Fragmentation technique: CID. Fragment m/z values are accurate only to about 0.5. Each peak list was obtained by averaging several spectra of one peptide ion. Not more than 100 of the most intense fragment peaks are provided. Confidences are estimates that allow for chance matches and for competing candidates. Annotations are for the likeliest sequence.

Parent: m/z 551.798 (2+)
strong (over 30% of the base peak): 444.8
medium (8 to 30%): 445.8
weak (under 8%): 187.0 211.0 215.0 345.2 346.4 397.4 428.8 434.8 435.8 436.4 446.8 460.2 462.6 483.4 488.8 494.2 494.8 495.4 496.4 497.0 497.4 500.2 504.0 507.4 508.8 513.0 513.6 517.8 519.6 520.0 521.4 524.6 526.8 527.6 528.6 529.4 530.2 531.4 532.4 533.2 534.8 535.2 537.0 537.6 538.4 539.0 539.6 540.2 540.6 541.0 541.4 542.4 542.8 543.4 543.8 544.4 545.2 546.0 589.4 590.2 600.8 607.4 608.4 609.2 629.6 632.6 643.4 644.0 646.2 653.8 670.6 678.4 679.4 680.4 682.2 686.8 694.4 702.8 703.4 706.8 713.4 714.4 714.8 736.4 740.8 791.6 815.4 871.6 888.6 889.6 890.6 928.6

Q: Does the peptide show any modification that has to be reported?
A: No, none to report.

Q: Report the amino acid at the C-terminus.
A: Arginine [R].

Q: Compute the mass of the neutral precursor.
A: 1101.581 Da, calculated as (m/z − 1.00728) × 2.

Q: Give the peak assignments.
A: 460.2: y4, 607.4: y5 +F, 678.4: y6 +A, 888.6: y8 +PL, 444.8: y8^2, 215.0: b2 +DV, 496.4: b5 +PLA, 542.8: p-18^2, 608.4: y5+i, 679.4: y6+i, 889.6: y8+i

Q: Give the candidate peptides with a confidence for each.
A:
1. DVPLAFDGIR | 99%

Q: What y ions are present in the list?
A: y4, y5, y6 and y8.